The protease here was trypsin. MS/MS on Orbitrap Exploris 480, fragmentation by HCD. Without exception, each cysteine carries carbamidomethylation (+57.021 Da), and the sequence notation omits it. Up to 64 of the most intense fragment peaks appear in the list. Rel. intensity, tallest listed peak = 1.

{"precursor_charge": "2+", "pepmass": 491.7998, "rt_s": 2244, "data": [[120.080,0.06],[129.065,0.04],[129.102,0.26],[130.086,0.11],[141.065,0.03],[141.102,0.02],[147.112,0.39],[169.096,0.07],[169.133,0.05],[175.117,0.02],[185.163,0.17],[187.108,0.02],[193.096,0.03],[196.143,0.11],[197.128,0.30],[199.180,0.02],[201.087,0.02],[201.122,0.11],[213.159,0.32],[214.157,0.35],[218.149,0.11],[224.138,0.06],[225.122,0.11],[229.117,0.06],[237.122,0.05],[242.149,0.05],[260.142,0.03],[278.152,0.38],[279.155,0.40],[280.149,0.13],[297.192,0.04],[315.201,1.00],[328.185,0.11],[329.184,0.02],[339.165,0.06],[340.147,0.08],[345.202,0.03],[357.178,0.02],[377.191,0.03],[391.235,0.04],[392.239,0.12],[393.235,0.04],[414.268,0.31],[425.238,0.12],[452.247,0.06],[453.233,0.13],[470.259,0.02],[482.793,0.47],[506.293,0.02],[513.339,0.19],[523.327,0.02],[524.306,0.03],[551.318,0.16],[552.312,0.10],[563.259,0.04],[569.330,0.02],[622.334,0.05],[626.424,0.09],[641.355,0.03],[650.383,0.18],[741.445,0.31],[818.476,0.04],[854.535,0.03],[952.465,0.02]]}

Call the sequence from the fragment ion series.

Precursor: m/z 491.7998; charge: 2+; neutral mass: 981.585 Da.

In the y series, reading runs from the C-terminus and begins at water plus a proton (19.018):
y1 147.112: +128.094 = K
y2 218.149: +71.037 = A
y3 315.201: +97.052 = P
y4 414.268: +99.067 = V
y5 513.339: +99.071 = V
y6 626.424: +113.085 = L/I
y7 741.445: +115.021 = D
y8 854.535: +113.090 = L/I
Spacing between the final y ion and MH+: 128.06 = Q

b ladder (N-terminus first), start = proton (1.007):
b2 242.149: +241.142 = possibly L/I + Q (order not shown)
b3 357.178: +115.029 = D
b4 470.259: +113.081 = L/I
b5 569.330: +99.071 = V

With a calculated mass of 981.586 Da, QLDLVVPAK is the matched peptide. These steps cannot tell L from I.

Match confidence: very strong
Peak identities: 129.102 (y1-H2O); 130.086 (y1-NH3); 141.102 (internal PA-CO); 147.112 (y1); 169.096 (internal PA); 169.133 (internal VP-CO); 185.163 (internal LV-CO); 197.128 (internal VP); 201.122 (y2-NH3); 213.159 (internal LV); 214.157 (a2); 218.149 (y2); 224.138 (b2-H2O); 225.122 (b2-NH3); 229.117 (internal LD); 242.149 (b2); 297.192 (y3-H2O); 315.201 (y3); 328.185 (internal DLV); 329.184 (a3); 339.165 (b3-H2O); 340.147 (b3-NH3); 357.178 (b3); 414.268 (y4); 452.247 (b4-H2O); 453.233 (b4-NH3); 470.259 (b4); 482.793 (prec-H2O^2); 513.339 (y5); 551.318 (b5-H2O); 569.330 (b5); 626.424 (y6); 650.383 (b6-H2O); 741.445 (y7); 818.476 (b8-H2O); 854.535 (y8)